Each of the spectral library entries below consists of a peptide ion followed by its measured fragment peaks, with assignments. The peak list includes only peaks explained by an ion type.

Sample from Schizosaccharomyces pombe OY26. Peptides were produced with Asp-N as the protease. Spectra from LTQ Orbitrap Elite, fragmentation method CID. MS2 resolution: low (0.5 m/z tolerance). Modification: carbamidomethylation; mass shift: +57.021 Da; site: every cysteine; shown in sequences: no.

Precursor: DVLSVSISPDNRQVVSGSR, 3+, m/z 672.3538
328.23 3 b(3)
496.28 8 b(5)-H2O
501.78 12 y(9)²⁺
505.29 5 y(5)
601.20 15 b(6) or y(17)³⁺
607.95 31 y(11)²⁺
707.86 27 y(13)²⁺
751.61 100 y(14)²⁺
755.77 16 b(14)²⁺
801.13 26 y(15)²⁺
844.62 37 y(16)²⁺
901.12 24 y(17)²⁺
Conf.: 0.99

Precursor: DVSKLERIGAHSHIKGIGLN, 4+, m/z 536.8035
187.07 10 a(2)
594.86 9 b(11)-H2O²⁺
604.17 18 b(11)²⁺
638.51 45 b(12)-H2O²⁺
644.32 76 y(18)³⁺
671.88 100 b(19)³⁺
714.39 3 y(7)
772.68 8 b(14)²⁺
Conf.: 0.99

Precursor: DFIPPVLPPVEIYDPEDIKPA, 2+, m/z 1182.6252
455.32 5 b(4)-H2O
669.39 9 b(6)
754.50 8 a(7)
769.44 32 y(7)
770.49 12 y(7) M+1
782.50 34 b(7)
783.48 16 b(7) M+1
884.50 6 y(8)
994.94 76 y(18)²⁺
1075.63 3 b(10)
1317.75 4 b(12)
1480.89 3 b(13)
1582.87 100 y(14)
1583.89 80 y(14) M+1
1674.92 10 b(15)-H2O
1675.96 8 b(15)-H2O M+1
1695.97 14 y(15)
1696.96 14 y(15) M+1
Conf.: 0.99